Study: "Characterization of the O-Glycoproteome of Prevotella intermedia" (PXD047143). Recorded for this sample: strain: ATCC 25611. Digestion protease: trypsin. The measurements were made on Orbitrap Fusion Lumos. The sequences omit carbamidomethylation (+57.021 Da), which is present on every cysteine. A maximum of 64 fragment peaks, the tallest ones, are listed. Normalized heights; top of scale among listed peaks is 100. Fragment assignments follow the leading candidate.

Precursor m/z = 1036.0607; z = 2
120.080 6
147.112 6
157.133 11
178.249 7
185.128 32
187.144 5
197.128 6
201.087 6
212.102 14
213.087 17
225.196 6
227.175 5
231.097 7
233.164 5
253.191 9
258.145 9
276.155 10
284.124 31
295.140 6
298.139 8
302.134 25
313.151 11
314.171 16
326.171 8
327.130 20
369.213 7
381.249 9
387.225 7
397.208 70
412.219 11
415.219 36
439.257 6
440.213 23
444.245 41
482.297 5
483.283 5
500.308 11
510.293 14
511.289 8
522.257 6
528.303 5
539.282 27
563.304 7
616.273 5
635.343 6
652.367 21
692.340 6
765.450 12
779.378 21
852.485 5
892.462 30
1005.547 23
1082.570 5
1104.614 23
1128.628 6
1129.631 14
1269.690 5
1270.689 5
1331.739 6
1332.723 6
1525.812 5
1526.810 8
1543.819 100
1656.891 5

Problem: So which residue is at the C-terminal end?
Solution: That is lysine (K).

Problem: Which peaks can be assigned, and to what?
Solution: y1 +K (147.11), y2 +E (276.16), y5 +TSV (563.30), y6 +E (692.34), y7 +S (779.38), y8 +L (892.46), y9 +I (1005.55), y10 +V (1104.61), y12 +NI (1331.74), y14 +PD (1543.82), y15 +I (1656.89), b2 +IA (185.13), b3 +E (314.17), b4 +T (415.22), b5 +I (528.30), y2-H2O (258.15), y4-H2O (444.25), y14-H2O (1525.81), b4-H2O (397.21), b5-H2O (510.29), a2 (157.13), a4 (387.23), a5 (500.31), internal AE (201.09), internal PD (213.09), internal IL (227.18), internal ET (231.10), internal AET-H2O (284.12), internal AET (302.13), internal IPD (326.17), internal PDN (327.13), internal IPDN (440.21), internal PDNIV (539.28), internal PDNIVI (652.37), y14-H2O+i (1526.81)

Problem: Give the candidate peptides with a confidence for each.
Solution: IAETIPDNIVILSETSVEK
Reliability: very strong, 99%

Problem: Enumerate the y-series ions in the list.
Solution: y1, y2, y5, y6, y7, y8, y9, y10, y12, y14 and y15.

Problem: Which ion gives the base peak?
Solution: The ion at m/z 1543.819 is y14, corresponding to the last 14 residues (PDNIVILSETSVEK), charge 1+.

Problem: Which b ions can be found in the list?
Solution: b2, b3, b4 and b5.

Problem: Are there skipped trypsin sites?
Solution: There are none.